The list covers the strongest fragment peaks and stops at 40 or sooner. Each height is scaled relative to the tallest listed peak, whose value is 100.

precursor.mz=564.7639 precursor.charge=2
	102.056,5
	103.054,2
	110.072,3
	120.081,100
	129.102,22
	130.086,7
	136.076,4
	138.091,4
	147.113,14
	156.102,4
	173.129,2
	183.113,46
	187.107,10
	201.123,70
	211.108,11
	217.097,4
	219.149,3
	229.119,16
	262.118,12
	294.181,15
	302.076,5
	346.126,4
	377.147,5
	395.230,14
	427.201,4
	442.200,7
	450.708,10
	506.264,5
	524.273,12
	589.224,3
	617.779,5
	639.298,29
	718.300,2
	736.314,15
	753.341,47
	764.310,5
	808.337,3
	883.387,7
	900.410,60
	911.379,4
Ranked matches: {"EVFNDETFK": 0.99}
Modifications: none | Molecular formula: C51H73N11O18 | Calculated monoisotopic mass: 1127.5135 Da | Cleavages seen: 7 of 8 | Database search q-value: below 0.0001
Fragment ions:
- imm(F), 120.08
- a2+, 201.12
- y7+, 900.41
- y6+, 753.34
- y5+, 639.30
- y1-H2O+, 129.10
- b2+, 229.12
- y6-NH3+, 736.31
- y2+, 294.18
- y3+, 395.23
- y1+, 147.11
- y4+, 524.27
- FN internal, 262.12
- b2-H2O+, 211.11
- y7++, 450.71
- y7-NH3+, 883.39
- y1-NH3+, 130.09
- y7-NH3++, 442.20
- y4-H2O+, 506.26
- a1+, 102.06
- FND internal, 377.15
- DET internal, 346.13

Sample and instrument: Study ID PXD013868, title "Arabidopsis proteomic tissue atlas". Derived from Arabidopsis thaliana. Sample details: strain: Columbia-0; genotype: wild type. Digestion protease: trypsin. Instrument: Q Exactive HF, HCD.